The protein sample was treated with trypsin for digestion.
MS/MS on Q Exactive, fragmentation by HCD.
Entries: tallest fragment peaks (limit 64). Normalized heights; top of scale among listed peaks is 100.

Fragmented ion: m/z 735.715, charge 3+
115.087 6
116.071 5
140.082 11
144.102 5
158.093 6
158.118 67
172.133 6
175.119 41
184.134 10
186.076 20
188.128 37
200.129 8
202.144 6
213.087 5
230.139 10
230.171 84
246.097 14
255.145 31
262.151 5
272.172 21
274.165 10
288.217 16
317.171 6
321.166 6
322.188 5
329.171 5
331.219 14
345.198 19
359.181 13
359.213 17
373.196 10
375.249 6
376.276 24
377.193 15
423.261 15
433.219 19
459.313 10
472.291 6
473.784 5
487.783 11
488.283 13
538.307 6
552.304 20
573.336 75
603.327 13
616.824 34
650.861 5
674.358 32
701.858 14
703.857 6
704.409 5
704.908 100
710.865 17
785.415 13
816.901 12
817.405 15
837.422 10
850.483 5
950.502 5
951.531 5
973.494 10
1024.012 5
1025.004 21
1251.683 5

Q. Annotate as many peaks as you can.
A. 175.12 = y1 +R, 272.17 = y2 +P, 472.29 = y4 +SI, 573.34 = y5 +T, 785.42 = y7 +PD, 973.49 = y9 +TS, 359.21 = b1 +[TMT6plex]-E, 423.26 = b3²⁺ +K[TMT6plex]E, 487.78 = b4²⁺ +E, 552.30 = b5²⁺ +E, 616.82 = b6²⁺ +E, 710.87 = b8²⁺ +TS, 816.90 = b10²⁺ +PD, 158.09 = y1-NH3, 255.15 = y2-NH3, 701.86 = b8-H2O²⁺, 331.22 = a1, 230.17 = whole tag, 488.28 = b4²⁺ 13C, 817.41 = b10²⁺ 13C

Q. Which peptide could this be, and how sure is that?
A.
1. [TMT6plex]-EK[TMT6plex]EEEETSPDTSIPR [99%]

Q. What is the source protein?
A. Rho guanine nucleotide exchange factor 5 (Arhgef5, E9Q7D5), residues 162 to 176.